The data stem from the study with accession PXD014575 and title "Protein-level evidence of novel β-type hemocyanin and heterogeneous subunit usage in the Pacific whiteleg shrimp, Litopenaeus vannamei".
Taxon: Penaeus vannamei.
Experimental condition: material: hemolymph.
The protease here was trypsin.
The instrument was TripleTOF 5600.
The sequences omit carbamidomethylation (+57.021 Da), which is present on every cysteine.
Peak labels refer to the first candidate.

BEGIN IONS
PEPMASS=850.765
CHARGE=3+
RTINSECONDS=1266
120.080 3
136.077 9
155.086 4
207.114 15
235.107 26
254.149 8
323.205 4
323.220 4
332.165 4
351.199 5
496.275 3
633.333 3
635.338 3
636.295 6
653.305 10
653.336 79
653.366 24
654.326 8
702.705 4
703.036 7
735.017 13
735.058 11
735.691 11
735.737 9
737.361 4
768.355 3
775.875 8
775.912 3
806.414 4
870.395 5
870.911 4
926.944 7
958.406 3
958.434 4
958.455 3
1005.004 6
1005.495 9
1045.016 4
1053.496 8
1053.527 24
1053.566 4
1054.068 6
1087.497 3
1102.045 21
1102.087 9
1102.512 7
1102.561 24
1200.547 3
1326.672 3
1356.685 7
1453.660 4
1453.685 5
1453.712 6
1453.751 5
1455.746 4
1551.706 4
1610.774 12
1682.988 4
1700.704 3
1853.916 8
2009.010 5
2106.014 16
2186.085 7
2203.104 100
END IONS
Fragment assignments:
m/z 120.080: Imm-F
m/z 136.077: Imm-Y
m/z 207.114: a2+
m/z 235.107: b2+
m/z 254.149: int(PGV)
m/z 496.275: int(PGVLE)
m/z 633.333: int(PGVLEH)
m/z 635.338: y5-H2O+
m/z 653.336: y5+
m/z 737.361: y12++
m/z 768.355: y6+
m/z 870.395: y14++
m/z 926.944: y15++
m/z 1005.004: y17++
m/z 1045.016: y18-NH3++
m/z 1053.527: y18++
m/z 1102.045: y19++
m/z 1610.774: y13+
m/z 2009.010: y17+
m/z 2106.014: y18+
m/z 2186.085: y19-NH3+
m/z 2203.104: y19+
Best match: YALPPGVLEHFETATRDPSFFR (probable, 90%)
Formula: C119H172N30O33; Calculated monoisotopic mass: 2549.2703 Da; Bond coverage: 10 of 21; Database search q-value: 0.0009